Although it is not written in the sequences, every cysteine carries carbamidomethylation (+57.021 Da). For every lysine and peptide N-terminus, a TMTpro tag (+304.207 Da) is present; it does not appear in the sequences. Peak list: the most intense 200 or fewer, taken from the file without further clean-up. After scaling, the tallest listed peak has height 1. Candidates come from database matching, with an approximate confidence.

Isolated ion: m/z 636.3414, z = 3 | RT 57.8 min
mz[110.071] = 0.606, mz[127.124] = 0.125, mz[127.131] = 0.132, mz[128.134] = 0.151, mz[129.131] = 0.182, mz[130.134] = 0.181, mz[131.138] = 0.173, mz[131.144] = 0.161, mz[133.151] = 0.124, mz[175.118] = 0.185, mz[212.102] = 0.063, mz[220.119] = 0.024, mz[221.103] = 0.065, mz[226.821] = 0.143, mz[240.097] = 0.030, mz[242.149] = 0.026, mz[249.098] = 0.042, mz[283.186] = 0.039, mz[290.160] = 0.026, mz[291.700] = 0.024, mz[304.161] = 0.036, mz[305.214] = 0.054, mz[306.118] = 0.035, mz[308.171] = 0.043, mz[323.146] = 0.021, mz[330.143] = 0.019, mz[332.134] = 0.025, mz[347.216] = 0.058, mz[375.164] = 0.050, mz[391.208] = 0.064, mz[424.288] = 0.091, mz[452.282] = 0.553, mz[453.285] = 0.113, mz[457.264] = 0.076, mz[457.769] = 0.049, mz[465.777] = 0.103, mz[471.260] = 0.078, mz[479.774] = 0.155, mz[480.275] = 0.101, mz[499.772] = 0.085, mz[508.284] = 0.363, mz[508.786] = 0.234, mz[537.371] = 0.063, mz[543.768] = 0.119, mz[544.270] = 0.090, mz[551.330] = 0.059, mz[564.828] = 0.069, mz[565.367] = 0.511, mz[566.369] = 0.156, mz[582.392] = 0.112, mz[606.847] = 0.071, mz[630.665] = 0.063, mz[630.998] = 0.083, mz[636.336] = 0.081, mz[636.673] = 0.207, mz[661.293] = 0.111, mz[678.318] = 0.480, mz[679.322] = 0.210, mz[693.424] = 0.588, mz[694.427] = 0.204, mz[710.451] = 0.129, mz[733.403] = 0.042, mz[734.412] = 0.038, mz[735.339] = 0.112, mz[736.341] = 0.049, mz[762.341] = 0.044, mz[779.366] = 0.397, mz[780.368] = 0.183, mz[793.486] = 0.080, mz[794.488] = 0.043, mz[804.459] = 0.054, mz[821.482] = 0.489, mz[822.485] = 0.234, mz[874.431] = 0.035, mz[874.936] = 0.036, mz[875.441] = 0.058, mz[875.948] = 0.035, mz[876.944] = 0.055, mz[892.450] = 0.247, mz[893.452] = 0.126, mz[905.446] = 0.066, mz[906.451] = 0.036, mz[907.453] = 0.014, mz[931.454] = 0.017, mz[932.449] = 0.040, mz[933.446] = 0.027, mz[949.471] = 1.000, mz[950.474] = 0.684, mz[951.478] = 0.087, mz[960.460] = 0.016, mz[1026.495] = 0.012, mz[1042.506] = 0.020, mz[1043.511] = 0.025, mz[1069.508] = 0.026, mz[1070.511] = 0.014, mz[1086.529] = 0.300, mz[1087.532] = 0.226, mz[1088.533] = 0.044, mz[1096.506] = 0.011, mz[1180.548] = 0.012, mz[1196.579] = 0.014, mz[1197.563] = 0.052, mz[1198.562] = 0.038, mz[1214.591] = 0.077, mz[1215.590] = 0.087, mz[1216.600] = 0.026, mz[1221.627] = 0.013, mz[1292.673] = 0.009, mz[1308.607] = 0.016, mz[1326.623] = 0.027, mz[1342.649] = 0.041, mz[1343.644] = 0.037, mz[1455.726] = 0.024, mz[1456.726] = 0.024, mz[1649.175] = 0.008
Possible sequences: {"FLQQHGITPNYER": 0.99}
Mods: only the fixed ones | Chemical formula: C80[13C]7H132N22[15N]2O24 | Calculated mass: 1906.0022 Da | Mass error: +0.1 ppm | Matched intensity: 85% | Backbone bonds with an ion: 10 of 12 | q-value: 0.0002 | Protein's organism: Bdellovibrio bacteriovorus | Precursor neutral mass: 1906.002 Da
Matched peaks:
* 110.071 = immonium H
* 127.124 = reporter
* 127.131 = reporter
* 128.134 = reporter
* 129.131 = reporter
* 130.134 = reporter
* 131.138 = reporter
* 131.144 = reporter
* 133.151 = reporter
* 175.118 = y1
* 212.102 = PN internal
* 242.149 = LQ internal
* 304.161 = y2
* 305.214 = whole tag
* 308.171 = HGI internal
* 323.146 = QHG internal
* 375.164 = PNY internal
* 424.288 = a1
* 452.282 = b1
* 453.285 = b1 iso1
* 471.260 = b5-NH3(2+)
* 479.774 = b5(2+)
* 480.275 = b5(2+) iso1
* 499.772 = b6-NH3(2+)
* 508.284 = b6(2+)
* 508.786 = b6(2+) iso1
* 537.371 = a2
* 543.768 = y9(2+)
* 544.270 = y9(2+) iso1
* 564.828 = b7(2+)
* 565.367 = b2
* 566.369 = b2 iso1
* 630.665 = p-NH3(3+)
* 630.998 = p-NH3(3+) iso1
* 636.336 = p(3+)
* 661.293 = y5-NH3
* 678.318 = y5
* 679.322 = y5 iso1
* 693.424 = b3
* 694.427 = b3 iso1
* 762.341 = y6-NH3
* 779.366 = y6
* 780.368 = y6 iso1
* 793.486 = a4
* 794.488 = a4 iso1
* 804.459 = b4-NH3
* 821.482 = b4
* 822.485 = b4 iso1
* 874.431 = y7-H2O
* 892.450 = y7
* 893.452 = y7 iso1
* 931.454 = y8-H2O
* 932.449 = y8-NH3
* 933.446 = y8-NH3 iso1
* 949.471 = y8
* 950.474 = y8 iso1
* 951.478 = y8 iso2
* 1069.508 = y9-NH3
* 1070.511 = y9-NH3 iso1
* 1086.529 = y9
* 1087.532 = y9 iso1
* 1088.533 = y9 iso2
* 1196.579 = y10-H2O
* 1197.563 = y10-NH3
* 1198.562 = y10-NH3 iso1
* 1214.591 = y10
* 1215.590 = y10 iso1
* 1216.600 = y10 iso2
* 1342.649 = y11
* 1343.644 = y11 iso1
* 1455.726 = y12
* 1456.726 = y12 iso1

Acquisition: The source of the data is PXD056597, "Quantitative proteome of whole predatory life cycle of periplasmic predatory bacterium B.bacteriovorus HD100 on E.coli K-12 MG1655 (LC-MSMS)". The origin of the sample is Bdellovibrio bacteriovorus HD100. Conditions of this sample: strain: HD100 and K-12 MG1655; material: cell pellet; genotype: wild type; medium: Ca/HEPES buffer. Peptides were produced with trypsin as the protease. Analysis was carried out on Orbitrap Fusion Lumos.